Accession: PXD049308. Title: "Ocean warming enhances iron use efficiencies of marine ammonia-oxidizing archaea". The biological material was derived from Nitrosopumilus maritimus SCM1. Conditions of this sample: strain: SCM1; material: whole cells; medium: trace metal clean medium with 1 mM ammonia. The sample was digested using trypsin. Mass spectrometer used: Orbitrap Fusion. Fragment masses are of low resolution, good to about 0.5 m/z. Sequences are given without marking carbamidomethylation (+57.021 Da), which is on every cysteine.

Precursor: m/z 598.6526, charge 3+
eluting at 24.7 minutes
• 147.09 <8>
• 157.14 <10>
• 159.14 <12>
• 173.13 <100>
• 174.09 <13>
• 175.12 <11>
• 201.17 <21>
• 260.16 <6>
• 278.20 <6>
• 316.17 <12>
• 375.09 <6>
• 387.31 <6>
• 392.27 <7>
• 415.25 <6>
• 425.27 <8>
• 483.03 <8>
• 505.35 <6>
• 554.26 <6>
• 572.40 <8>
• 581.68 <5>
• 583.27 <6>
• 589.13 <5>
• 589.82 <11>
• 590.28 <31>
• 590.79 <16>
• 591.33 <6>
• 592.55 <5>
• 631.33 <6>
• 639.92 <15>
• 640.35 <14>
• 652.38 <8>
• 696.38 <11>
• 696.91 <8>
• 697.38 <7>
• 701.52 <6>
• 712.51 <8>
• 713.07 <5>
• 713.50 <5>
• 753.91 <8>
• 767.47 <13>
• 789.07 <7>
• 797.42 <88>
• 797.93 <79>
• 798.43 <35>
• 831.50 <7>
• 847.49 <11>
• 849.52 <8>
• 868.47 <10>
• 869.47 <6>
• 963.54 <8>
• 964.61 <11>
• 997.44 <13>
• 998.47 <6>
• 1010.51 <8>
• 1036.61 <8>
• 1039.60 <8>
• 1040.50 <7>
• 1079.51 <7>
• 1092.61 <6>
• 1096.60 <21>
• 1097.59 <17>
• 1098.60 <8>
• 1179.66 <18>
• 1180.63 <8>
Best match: TVSDIVSENHDPIIVR (very strong)
Formula: C77H128N22O27 | Mass error: +2.3 ppm | Explained intensity: 42% | Bond coverage: 10 of 15 | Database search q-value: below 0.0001 | Measured neutral mass: 1792.936 Da | Order not shown by the fragments: T1-V2, D11-I13, I14-R16
Interpreted peaks: 387.31 is y3, 712.51 is y6, 849.52 is y7, 425.27 is y7²⁺, 963.54 is y8, 1092.61 is y9, 1179.66 is y10, 590.28 is y10²⁺, 639.92 is y11²⁺, 696.38 is y12²⁺, 753.91 is y13²⁺, 797.42 is y14²⁺, 201.17 is b2, 157.14 is y1-H2O, 173.13 is a2, 260.16 is a3, 1180.63 is y10 iso1